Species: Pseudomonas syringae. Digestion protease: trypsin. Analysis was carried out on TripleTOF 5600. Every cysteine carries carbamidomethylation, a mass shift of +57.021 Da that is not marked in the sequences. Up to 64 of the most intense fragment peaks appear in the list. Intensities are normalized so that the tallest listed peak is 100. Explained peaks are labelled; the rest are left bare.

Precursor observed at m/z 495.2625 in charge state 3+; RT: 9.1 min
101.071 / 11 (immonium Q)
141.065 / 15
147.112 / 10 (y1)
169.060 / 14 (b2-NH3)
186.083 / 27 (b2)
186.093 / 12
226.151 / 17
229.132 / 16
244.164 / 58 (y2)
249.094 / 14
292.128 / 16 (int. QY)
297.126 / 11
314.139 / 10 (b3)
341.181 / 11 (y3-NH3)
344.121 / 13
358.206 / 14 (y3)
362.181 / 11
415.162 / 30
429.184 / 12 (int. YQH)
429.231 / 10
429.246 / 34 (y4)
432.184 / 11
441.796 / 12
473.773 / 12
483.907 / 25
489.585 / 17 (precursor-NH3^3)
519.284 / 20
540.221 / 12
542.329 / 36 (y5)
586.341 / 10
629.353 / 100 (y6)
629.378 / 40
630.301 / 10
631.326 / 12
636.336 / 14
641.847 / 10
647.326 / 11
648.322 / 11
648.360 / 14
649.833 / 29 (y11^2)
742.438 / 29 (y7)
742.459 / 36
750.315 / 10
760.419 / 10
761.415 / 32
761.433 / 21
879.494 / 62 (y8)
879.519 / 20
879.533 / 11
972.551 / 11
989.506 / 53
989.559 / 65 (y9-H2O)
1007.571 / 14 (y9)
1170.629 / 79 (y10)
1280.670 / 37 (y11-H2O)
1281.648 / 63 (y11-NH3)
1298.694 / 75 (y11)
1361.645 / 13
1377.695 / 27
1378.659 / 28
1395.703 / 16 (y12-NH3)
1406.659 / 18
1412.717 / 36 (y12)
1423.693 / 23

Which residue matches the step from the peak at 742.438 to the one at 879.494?
A difference of 137.056 is observed; it matches histidine (H), residue mass 137.059.

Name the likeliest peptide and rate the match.
ANQYQHLSIANPK - 0.99